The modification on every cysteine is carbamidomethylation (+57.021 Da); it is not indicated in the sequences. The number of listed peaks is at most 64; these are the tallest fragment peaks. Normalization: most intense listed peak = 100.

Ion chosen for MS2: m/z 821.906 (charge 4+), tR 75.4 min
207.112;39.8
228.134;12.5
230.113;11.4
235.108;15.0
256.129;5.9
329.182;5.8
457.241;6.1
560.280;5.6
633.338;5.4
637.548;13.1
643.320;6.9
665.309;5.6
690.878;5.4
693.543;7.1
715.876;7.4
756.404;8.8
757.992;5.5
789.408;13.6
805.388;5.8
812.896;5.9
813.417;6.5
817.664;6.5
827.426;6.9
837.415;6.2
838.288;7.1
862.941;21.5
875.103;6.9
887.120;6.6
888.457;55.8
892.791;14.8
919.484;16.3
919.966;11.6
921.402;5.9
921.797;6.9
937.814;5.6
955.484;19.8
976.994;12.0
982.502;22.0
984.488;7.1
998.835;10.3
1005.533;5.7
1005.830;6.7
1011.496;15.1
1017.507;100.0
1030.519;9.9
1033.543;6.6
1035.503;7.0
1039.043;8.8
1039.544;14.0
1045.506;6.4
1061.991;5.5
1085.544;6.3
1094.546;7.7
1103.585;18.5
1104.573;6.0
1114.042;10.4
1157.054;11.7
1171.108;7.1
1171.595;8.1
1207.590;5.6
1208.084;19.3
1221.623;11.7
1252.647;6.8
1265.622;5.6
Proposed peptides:
#1 AYGETSPHTFQLDLFFNNVSKPSAPVFDR, very high
Mods: none | Formula: C151H218N38O45 | Theoretical neutral mass: 3283.5938 Da | Share of listed intensity explained: 50% | Backbone bonds with an ion: 15 of 28 | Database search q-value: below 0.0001 | Protein: Protein virilizer homolog (VIRMA, Q69YN4) | Location: 58-86 | Neutral mass: 3283.595 Da
Peak identities:
633.338,y5
888.457,y8
1103.585,y10
715.876,y13++
789.408,y14++
862.941,y15++
919.484,y16++
976.994,y17++
1033.543,y18++
1171.108,y20++
1221.623,y21++
892.791,y23+++
921.797,y24+++
955.484,y25+++
1017.507,y27+++
235.108,b2
207.112,a2
256.129,internal PSA

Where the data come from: The sample under study is from Homo sapiens. The proteins were cleaved with trypsin. Acquisition: HCD on Orbitrap Fusion Lumos.